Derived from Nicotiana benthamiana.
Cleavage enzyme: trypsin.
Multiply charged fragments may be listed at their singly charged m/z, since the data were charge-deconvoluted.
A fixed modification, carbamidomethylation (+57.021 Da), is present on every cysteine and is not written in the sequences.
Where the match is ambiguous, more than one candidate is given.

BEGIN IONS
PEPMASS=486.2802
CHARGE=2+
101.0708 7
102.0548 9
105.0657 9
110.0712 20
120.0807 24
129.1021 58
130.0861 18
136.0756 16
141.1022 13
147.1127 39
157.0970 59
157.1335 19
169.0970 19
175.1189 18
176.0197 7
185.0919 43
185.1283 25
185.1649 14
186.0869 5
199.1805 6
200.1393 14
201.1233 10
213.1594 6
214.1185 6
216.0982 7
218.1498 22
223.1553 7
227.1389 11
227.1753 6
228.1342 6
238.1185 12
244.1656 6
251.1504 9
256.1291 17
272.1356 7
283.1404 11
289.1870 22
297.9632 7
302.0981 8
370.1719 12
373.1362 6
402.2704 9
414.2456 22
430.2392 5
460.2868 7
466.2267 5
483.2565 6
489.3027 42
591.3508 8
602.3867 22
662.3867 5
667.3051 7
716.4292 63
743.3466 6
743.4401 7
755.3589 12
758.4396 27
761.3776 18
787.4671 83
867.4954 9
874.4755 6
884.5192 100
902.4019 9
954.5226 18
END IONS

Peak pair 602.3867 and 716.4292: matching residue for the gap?
That is a gap of 114.0425, so it matches asparagine (N) (residue mass 114.0429).

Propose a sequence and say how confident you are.
SPANISIAAK - secure, 99%

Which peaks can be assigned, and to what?
y9 at 884.5192, y8 at 787.4671, y7 at 716.4292, a2 at 157.0970, y1-H2O at 129.1021, b2 at 185.0919, y5 at 489.3027, y1 at 147.1127, int(IA) at 185.1283, y2 at 218.1498, y6 at 602.3867, y3 at 289.1870, int(IA-CO) at 157.1335, int(PA) at 169.0970, y1-NH3 at 130.0861, b3 at 256.1291, y2-H2O at 200.1393, int(PA-CO) at 141.1022, b3-H2O at 238.1185, b4 at 370.1719, int(PAN) at 283.1404, y2-NH3 at 201.1233, y9-NH3 at 867.4954, y4 at 402.2704, b5 at 483.2565, a3 at 228.1342, b5-NH3 at 466.2267, int(AN) at 186.0869

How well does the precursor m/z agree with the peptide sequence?
The deviation from the calculated m/z of 486.2796 is +1.1 ppm.

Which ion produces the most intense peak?
m/z 884.5192 is identified as y9, representing the last 9 residues (PANISIAAK), charge 1+.